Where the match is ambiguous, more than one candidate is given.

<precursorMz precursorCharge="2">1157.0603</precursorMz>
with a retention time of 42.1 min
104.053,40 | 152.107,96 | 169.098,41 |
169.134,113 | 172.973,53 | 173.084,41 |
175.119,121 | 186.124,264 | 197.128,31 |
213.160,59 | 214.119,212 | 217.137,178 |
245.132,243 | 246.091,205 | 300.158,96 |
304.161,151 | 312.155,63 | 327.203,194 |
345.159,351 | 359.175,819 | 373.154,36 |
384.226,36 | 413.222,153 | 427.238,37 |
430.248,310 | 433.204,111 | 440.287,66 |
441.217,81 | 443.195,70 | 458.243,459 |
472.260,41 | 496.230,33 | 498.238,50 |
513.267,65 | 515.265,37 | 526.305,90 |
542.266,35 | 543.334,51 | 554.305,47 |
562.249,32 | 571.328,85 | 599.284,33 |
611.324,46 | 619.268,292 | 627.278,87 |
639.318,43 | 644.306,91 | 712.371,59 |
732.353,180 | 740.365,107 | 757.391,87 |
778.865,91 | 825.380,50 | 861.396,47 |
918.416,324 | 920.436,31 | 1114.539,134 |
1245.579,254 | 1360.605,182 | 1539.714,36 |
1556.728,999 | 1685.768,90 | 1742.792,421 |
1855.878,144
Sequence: IMNVLGEPVDMK(cr)GEIGEEER
Probability: 99%
Next best: -
Formula: C98H161N25O35S2; Theoretical neutral mass: 2312.1028 Da; Cleavages seen: 17 of 19; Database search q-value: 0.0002; Stretches of unproven order: I1-M2, P8-V9
Interpreted peaks:
  104.053 immonium M
  169.134 int PV-CO
  175.119 y1
  186.124 int NV-CO
  197.128 int PV
  213.160 int VL
  214.119 int NV
  217.137 a2
  245.132 b2
  246.091 int MN
  300.158 int LGE
  304.161 y2
  312.155 int PVD
  327.203 int NVL
  345.159 int MNV
  359.175 b3
  384.226 int NVLG
  430.248 a4
  433.204 y3
  441.217 b4-NH3
  443.195 int DMK(cr)
  458.243 b4
  542.266 int VDMK(cr)
  543.334 a5
  554.305 b5-NH3
  562.249 y4
  571.328 b5
  611.324 b6-NH3
  619.268 y5
  639.318 int PVDMK(cr)
  732.353 y6
  740.365 b7-NH3
  757.391 b7
  778.865 y13^2
  861.396 y7
  918.416 y8
  1114.539 y9
  1245.579 y10
  1360.605 y11
  1556.728 y13
  1685.768 y14
  1742.792 y15
  1855.878 y16

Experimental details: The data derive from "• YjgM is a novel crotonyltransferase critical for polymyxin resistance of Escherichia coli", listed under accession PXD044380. The sample comes from Escherichia coli. Recorded for this sample: material: whole-cell protein; genotype: wild type; extract: crotonyl-lysine peptide enrichment. Proteins were subjected to digestion with trypsin. Spectra from Q Exactive, fragmentation method HCD.